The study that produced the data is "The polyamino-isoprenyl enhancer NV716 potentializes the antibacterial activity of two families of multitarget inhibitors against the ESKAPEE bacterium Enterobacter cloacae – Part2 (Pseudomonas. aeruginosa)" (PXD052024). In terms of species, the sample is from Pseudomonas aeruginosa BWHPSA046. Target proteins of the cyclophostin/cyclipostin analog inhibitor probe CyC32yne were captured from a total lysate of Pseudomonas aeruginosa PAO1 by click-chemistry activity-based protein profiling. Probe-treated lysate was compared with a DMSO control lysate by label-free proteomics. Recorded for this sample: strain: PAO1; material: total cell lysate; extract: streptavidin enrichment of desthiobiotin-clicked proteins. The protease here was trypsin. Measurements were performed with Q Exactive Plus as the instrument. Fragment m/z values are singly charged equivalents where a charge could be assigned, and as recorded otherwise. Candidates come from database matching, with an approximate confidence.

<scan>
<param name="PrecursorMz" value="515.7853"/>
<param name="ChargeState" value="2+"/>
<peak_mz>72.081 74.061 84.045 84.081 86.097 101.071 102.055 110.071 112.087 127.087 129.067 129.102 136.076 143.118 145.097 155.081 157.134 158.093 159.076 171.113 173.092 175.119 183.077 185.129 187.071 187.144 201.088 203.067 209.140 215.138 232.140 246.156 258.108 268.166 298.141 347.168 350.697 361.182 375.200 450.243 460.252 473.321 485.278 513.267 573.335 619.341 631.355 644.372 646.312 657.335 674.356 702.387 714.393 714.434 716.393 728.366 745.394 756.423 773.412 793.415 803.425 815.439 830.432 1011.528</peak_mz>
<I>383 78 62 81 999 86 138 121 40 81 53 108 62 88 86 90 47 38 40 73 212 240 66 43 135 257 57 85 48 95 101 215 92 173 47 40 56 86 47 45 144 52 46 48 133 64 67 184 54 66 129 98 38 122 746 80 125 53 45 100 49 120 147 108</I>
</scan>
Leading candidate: ATLAGK(carb)VDGR
P(correct): 90%
Also possible: -
Modifications: carbamylation on K6
Calculated mass: 1029.5567 Da
Precursor error: -0.6 ppm
Intensity explained: 37%
Source protein: Threonine--tRNA ligase (thrS, Q9I099)
Protein positions: 34-43
Protein's organism: Pseudomonas aeruginosa
Ion assignments: {"72.081": "V immonium", "74.061": "T immonium", "86.097": "L/I immonium", "112.087": "R-17 immonium", "145.097": "a2", "155.081": "b2-18", "158.093": "y1-17", "173.092": "b2", "175.119": "y1", "232.140": "y2", "268.166": "b3-18", "347.168": "y3", "657.335": "y6-17", "674.356": "y6", "728.366": "y7-17", "745.394": "y7"}